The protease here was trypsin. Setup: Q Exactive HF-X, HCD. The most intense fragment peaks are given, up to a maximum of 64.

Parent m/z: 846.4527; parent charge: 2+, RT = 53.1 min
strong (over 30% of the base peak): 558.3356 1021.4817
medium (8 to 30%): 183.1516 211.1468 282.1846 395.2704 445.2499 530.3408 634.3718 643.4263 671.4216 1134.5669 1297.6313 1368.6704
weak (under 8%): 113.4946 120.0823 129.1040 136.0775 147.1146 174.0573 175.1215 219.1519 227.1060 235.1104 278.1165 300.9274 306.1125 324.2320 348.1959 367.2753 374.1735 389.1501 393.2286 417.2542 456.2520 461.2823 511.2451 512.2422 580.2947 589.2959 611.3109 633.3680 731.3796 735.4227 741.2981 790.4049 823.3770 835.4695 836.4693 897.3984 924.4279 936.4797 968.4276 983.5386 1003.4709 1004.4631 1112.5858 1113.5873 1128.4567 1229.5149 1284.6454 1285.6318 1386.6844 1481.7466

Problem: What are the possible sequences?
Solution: LPIAYIPTGSGNDFAR - 0.99

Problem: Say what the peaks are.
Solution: y1 +R (175.1215) | y3 +FA (393.2286) | y8 (823.3770) | y9 +T (924.4279) | y10 +P (1021.4817) | y10^2 (511.2451) | y11 +I (1134.5669) | y12 +Y (1297.6313) | y13 +A (1368.6704) | y14 +I (1481.7466) | b2 +LP (211.1468) | b3 +I (324.2320) | b4 +A (395.2704) | b5 +Y (558.3356) | b6 +I (671.4216) | y10-H2O (1003.4709) | y10-NH3 (1004.4631) | a2 (183.1516) | a4 (367.2753) | a5 (530.3408) | a6 (643.4263) | int. AY (235.1104) | int. PIA (282.1846) | int. IAY (348.1959) | int. PIAY (445.2499) | int. IAYI (461.2823) | F immonium (120.0823) | Y immonium (136.0775)

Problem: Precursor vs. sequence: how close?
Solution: Using the theoretical m/z of 846.4412, one obtains an error of +13.6 ppm.

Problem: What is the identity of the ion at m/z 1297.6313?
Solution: The m/z 1297.6313 peak is y12, meaning the last 12 residues (YIPTGSGNDFAR), charge 1+.

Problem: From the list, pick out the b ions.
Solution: b2, b3, b4, b5 and b6.